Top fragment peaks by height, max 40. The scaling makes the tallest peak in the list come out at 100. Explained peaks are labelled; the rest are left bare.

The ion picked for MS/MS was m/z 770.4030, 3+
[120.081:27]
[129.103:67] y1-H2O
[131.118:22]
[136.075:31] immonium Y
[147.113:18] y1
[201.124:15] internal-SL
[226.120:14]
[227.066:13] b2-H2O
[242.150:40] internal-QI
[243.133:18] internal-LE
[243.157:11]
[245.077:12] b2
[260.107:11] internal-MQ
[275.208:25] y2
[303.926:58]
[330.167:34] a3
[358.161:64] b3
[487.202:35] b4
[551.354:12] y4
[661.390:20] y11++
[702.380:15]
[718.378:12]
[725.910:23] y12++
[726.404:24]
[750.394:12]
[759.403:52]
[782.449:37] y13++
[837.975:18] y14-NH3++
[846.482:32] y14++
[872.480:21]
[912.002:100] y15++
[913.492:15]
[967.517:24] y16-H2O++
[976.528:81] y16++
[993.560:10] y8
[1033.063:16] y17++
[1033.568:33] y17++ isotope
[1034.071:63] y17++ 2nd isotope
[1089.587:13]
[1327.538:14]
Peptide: [+27.9949]-TDLEMQIESLKEELAYLKK
Confidence: 0.85
Modified residues: formylation on the N-terminus
Monoisotopic mass: 2308.1872 Da
Error: -0.0 ppm
Matched intensity: 73%
Cleavages seen: 11 of 18
From protein: Keratin, type I cytoskeletal 19 (Krt19, P19001)
Protein positions: 201-219
Order not fixed by the main ion series: T1-D2, S9-K11, E12-A15, Y16-L17

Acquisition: Source species: Mus musculus. Conditions of this sample: genotype: wild type; health: healthy. The protease here was trypsin. Recorded with HCD fragmentation (instrument: Q Exactive HF-X).